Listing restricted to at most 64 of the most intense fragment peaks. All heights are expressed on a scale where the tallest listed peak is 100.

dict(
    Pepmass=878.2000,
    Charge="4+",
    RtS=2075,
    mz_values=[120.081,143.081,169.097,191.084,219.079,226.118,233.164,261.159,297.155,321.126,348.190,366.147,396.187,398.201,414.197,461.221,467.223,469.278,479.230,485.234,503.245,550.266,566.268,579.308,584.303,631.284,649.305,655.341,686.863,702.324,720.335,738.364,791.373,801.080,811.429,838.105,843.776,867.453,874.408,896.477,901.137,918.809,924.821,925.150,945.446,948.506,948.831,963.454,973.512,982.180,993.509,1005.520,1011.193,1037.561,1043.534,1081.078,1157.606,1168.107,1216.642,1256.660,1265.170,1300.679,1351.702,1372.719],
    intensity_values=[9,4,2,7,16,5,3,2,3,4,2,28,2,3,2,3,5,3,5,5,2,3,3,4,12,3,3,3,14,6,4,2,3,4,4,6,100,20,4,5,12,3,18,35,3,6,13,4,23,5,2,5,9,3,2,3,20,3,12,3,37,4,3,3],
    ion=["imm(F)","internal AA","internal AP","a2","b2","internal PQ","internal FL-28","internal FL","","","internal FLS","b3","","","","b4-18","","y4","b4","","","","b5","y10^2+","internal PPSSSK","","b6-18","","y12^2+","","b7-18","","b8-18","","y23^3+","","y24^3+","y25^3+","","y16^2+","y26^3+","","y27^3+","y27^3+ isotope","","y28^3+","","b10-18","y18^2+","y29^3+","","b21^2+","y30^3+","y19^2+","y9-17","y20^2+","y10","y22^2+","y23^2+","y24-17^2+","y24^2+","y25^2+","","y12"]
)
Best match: SMFLSTAATAPPSSSKPGPPPQSKPNSSFRPPQK
Confidence: almost certain
PTMs: none
Elemental formula: C155H245N43O48S
Intensity explained: 85%
Backbone bonds with an ion: 19 of 33
Measured neutral mass: 3508.771 Da

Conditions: Origin (species): Homo sapiens. The protease here was trypsin. Note that fragmentation was by HCD.